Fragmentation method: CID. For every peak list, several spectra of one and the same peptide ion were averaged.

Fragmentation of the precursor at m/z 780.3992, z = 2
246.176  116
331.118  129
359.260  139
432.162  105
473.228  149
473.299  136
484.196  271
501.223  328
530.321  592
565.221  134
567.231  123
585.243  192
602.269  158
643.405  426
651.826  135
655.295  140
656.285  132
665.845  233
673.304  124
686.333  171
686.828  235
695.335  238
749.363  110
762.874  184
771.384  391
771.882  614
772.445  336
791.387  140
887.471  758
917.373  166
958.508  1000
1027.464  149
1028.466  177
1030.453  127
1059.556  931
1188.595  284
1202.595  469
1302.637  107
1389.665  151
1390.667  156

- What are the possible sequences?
  GISNETADEIGNLVK, probability 0.99

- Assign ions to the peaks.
  y2+ 246.176, y3+ 359.260, y4+ 473.299, y5+ 530.321, y6+ 643.405, y7+ 772.445, y8+ 887.471, y9+ 958.508, y10+ 1059.556, y11+ 1188.595, y12+ 1302.637, y12++ 651.826, y13+ 1389.665, y13++ 695.335, b5+ 501.223, b6+ 602.269, b7+ 673.304, b9+ 917.373, b10+ 1030.453, y13-H2O++ 686.333, y13-NH3++ 686.828, b5-NH3+ 484.196, b6-NH3+ 585.243, b7-H2O+ 655.295, b7-NH3+ 656.285, a5+ 473.228, precursor-H2O++ 771.384, precursor-NH3++ 771.882, internal SNE 331.118, internal SNET 432.162, y13+ isotope 1390.667

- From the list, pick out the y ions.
  y2, y3, y4, y5, y6, y7, y8, y9, y10, y11, y12 and y13.

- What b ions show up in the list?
  b5, b6, b7, b9 and b10.

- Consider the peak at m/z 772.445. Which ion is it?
  The peak at m/z 772.445 is assigned to y7+, which represents the last 7 residues (EIGNLVK), charge 1+.